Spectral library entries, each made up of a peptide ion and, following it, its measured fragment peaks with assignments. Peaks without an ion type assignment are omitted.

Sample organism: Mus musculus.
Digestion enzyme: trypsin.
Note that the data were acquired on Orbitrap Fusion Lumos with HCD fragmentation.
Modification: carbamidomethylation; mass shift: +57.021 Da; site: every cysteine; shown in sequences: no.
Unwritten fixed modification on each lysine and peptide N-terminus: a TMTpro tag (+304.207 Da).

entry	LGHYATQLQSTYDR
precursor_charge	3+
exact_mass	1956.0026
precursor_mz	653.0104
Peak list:
mz[306.6931]=100.0 b3 2+; mz[136.0757]=70.9 imm Y; mz[475.3202]=63.2 b2; mz[612.3795]=60.7 b3; mz[110.0713]=47.6 imm H
mz[465.2625]=45.8 b6-H2O 2+; mz[175.1189]=45.4 y1; mz[1111.5371]=38.4 y9; mz[882.4323]=38.3 y7; mz[423.7433]=38.0 b5 2+
mz[388.2248]=37.5 b4 2+; mz[641.2903]=34.3 y5; mz[769.3478]=34.1 y6; mz[1182.5760]=25.5 y10; mz[1010.4910]=23.9 y8
mz[584.3843]=21.4 a3; mz[993.4601]=17.2 y8-NH3; mz[305.2147]=14.8 intact tag; mz[752.3242]=13.8 y6-NH3; mz[418.2982]=11.3 b1
mz[529.2919]=10.8 b7-H2O 2+; mz[1345.6432]=10.7 y11
END
Reliability: 0.99

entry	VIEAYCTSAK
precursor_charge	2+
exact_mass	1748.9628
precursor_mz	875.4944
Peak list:
mz[404.2831]=100.0 b1; mz[646.4102]=59.6 b3; mz[451.3200]=46.1 y1; mz[305.2145]=44.9 intact tag; mz[376.2875]=41.0 a1
mz[870.4694]=25.7 y5; mz[717.4479]=25.2 b4; mz[609.3890]=25.0 y3; mz[517.3674]=25.0 b2; mz[1033.5280]=24.4 y6
mz[1233.6139]=20.9 y8; mz[880.5060]=19.0 b5; mz[1104.5709]=17.8 y7; mz[1346.6934]=17.7 y9; mz[522.3571]=17.6 y2
mz[1040.5450]=16.4 b6; mz[710.4391]=15.1 y4; mz[1141.5885]=13.2 b7; mz[1012.5441]=10.1 a6
END
Reliability: 0.99